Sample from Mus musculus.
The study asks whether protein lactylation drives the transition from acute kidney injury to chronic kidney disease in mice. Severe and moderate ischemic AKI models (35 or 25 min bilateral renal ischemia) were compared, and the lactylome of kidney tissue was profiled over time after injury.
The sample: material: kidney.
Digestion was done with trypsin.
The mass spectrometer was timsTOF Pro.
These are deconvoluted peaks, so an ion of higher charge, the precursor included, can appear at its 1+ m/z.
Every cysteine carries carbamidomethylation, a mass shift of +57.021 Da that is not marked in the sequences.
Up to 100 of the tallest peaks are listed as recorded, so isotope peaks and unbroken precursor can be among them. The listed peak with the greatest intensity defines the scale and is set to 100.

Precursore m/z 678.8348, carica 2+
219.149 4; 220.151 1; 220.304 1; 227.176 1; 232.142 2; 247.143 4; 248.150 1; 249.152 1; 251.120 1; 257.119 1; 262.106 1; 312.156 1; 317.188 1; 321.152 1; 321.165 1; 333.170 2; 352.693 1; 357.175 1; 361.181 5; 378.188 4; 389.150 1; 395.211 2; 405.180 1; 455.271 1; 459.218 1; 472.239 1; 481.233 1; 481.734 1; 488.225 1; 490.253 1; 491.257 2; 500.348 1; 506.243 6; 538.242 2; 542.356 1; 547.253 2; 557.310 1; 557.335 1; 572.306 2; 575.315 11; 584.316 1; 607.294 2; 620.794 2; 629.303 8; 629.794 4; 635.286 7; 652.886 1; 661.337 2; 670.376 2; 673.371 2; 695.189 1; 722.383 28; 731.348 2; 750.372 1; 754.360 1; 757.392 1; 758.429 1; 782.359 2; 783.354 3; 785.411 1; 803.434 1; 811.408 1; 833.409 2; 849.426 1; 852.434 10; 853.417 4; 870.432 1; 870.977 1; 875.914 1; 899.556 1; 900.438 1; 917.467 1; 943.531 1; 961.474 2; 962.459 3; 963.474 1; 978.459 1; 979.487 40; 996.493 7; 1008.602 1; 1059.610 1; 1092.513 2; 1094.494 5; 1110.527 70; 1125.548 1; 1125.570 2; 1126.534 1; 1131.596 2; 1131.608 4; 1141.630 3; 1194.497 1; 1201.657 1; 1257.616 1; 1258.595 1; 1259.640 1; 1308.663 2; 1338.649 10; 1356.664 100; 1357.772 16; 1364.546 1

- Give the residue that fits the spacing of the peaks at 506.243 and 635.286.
  The distance between the peaks is 129.043, which fits the residue mass of glutamate (E), 129.043.

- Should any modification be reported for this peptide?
  Modified: yes (hydroxyisobutyrylation on K7).

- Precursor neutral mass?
  1355.655 Da, calculated as (m/z − 1.00728) × 2.

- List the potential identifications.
  VFMQEFK(+86.04)EGR
Match probability: 90%

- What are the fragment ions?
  {"1356.664": "precursor", "1110.527": "y8", "979.487": "y7", "722.383": "y5", "575.315": "y4", "629.303": "y9++", "635.286": "b5", "996.493": "b7", "506.243": "b4", "361.181": "y3", "219.149": "a2", "378.188": "b3", "247.143": "b2", "962.459": "y7-NH3", "232.142": "y2", "547.253": "y8-NH3++", "782.359": "b6", "620.794": "y9-NH3++", "833.409": "y6-H2O", "607.294": "a5", "1092.513": "y8-H2O", "961.474": "y7-H2O", "754.360": "a6", "389.150": "internal MQE", "978.459": "b7-H2O", "488.225": "b4-H2O", "1257.616": "y9", "481.734": "y7-NH3++", "481.233": "y7-H2O++", "352.693": "y5-H2O++", "220.151": "a2 iso1", "557.310": "y4-H2O", "405.180": "internal QEF", "1125.548": "b8", "490.253": "y7++"}

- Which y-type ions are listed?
  y2, y3, y4, y5, y7, y8 and y9.

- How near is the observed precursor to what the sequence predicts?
  Referenced to the computed m/z of 678.8345, the error is +0.5 ppm.

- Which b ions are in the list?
  b2, b3, b4, b5, b6, b7 and b8.

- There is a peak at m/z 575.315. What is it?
  Peak m/z 575.315 -> y4: the last 4 residues (KEGR), charge 1+.